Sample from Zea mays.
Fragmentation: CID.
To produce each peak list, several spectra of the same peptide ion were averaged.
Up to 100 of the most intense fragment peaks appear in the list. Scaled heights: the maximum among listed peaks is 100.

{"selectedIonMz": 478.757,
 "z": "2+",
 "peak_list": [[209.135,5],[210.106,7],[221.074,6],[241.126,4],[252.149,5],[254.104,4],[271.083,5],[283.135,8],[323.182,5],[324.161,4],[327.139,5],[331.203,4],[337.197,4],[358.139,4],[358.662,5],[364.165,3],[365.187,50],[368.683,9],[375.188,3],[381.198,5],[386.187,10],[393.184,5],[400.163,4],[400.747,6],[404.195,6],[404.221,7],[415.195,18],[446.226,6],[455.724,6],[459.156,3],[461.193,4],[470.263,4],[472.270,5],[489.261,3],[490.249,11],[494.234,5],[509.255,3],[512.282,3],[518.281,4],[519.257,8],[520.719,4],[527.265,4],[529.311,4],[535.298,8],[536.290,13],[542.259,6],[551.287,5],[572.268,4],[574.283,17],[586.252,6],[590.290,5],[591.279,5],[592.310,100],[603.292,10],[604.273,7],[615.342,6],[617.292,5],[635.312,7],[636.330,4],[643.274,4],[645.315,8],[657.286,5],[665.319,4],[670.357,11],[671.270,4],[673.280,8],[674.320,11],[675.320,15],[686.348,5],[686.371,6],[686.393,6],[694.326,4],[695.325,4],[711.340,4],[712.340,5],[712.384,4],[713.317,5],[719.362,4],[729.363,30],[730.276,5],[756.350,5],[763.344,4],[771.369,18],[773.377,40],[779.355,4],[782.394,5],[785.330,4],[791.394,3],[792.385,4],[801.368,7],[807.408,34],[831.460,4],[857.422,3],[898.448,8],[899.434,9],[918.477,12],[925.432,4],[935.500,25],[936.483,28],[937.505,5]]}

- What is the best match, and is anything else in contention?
  GGLHGNVFR (secure, 99%)

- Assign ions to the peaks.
    535.30 y4
  592.31 y5
  729.36 y6
  365.19 b4
  635.31 b7
  782.39 b8
  404.22 y3-NH3
  518.28 y4-NH3
  712.34 y6-NH3
  404.20 b5-H2O
  617.29 b7-H2O
  337.20 a4

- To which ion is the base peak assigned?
  m/z 592.310 is assigned as y5, that is, the last 5 residues (GNVFR), charge 1+.